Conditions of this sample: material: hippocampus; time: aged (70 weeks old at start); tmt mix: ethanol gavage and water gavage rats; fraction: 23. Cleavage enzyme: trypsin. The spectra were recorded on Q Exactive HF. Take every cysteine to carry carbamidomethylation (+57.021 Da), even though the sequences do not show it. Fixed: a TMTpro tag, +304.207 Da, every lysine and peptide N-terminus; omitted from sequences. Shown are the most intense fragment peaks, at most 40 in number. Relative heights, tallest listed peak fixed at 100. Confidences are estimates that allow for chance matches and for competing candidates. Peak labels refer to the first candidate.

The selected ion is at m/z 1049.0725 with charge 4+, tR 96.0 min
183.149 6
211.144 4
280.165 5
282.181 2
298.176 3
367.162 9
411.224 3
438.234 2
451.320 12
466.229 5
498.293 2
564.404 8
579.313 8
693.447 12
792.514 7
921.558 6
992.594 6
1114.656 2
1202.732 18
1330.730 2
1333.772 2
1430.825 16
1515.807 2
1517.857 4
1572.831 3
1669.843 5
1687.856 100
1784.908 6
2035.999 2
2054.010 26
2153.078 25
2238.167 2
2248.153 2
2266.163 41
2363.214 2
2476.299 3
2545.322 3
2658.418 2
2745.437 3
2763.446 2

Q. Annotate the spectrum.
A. 451.320 y1+, 564.404 y2+, 693.447 y3+, 792.514 y4+, 921.558 y5+, 992.594 y6+, 1202.732 y8+, 1333.772 y9+, 1430.825 y10+, 1517.857 y11+, 1114.656 b8+, 1330.730 b10+, 1515.807 b12+, 1572.831 b13+, 1687.856 b14+, 1784.908 b15+, 2054.010 b18+, 2153.078 b19+, 2266.163 b20+, 2363.214 b21+, 2476.299 b22+, 2763.446 b25+, 1669.843 b14-H2O+, 2035.999 b18-H2O+, 2248.153 b20-H2O+, 2545.322 b23-H2O+, 2658.418 b24-H2O+, 2745.437 b25-H2O+, 2238.167 a20+, 183.149 LP-CO internal, 211.144 LP internal, 280.165 PIS-H2O internal, 282.181 PLA internal, 298.176 PIS internal, 367.162 GDPP internal, 411.224 PLAE internal, 466.229 PPGDV internal, 498.293 PISLS internal, 579.313 PPGDVL internal

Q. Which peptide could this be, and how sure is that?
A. EAVRPSAVSEGQGDPPGDVLPISLSPMPLAEVELK [99%]

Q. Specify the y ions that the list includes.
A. y1, y2, y3, y4, y5, y6, y8, y9, y10 and y11.

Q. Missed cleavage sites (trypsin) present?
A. It has none.

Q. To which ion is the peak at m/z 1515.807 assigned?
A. m/z 1515.807 is b12+: the first 12 residues (EAVRPSAVSEGQ), charge 1+.